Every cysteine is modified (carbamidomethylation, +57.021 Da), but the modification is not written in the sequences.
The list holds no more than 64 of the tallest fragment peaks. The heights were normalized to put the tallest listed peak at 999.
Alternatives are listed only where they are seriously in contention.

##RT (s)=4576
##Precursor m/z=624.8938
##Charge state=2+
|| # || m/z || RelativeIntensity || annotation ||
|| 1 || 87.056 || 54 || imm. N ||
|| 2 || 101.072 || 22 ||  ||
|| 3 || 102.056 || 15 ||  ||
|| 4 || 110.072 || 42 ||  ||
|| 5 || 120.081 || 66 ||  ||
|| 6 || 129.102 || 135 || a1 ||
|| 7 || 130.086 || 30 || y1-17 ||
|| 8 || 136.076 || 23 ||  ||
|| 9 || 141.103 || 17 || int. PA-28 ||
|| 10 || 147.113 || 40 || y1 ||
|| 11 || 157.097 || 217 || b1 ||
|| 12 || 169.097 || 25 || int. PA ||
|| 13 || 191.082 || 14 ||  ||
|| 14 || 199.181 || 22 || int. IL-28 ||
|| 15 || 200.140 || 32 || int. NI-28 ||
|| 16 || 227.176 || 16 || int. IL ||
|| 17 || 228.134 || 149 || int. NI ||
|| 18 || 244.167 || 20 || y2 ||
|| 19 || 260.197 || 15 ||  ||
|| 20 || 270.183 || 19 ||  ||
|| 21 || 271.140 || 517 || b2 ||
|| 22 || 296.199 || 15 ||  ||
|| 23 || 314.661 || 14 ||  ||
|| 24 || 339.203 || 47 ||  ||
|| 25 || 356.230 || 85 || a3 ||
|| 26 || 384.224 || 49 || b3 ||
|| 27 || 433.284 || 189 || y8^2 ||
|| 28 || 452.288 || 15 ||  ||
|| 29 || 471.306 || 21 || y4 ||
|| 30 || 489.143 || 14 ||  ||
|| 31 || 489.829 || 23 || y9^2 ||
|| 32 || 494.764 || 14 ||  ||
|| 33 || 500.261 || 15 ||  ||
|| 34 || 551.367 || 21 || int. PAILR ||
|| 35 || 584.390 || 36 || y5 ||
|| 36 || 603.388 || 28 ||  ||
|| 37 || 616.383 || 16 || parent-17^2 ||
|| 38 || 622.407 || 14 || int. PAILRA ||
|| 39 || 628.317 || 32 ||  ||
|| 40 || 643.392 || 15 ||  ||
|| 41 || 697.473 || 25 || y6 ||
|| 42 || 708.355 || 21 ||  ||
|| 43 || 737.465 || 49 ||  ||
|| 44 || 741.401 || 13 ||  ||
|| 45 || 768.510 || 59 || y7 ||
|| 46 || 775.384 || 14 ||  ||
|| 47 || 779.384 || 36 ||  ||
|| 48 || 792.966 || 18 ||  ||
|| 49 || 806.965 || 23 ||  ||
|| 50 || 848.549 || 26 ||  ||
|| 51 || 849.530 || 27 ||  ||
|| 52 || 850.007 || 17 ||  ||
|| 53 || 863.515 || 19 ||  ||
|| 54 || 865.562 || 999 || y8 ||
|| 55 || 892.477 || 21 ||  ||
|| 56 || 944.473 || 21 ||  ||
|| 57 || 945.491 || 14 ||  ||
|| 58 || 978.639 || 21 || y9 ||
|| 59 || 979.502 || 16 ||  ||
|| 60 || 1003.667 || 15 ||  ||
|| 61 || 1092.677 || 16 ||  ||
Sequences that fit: {"(+43.01)-LNIPAILRAPK": "99%"}
Molecular formula: C57H101N17O14 | Error: +1.3 ppm | Share of listed intensity explained: 78% | Source protein: PHD finger protein 14 (PHF14, O94880) | Position in protein: 694-704 | Stretches of unproven order: R8-A9
Probably co-isolated: RQTNQLQYLLRVVLK (3+), giving y2 260.197, b4 500.261, b5 628.317, b6 741.401, y8 1003.667

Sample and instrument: Source species: Homo sapiens. The sample: strain: U2OS; treatment: untreated; time: 0 h; extract: His10-SUMO-2 conjugate purification (denaturing). The proteins had been digested by trypsin. Fragmented by HCD.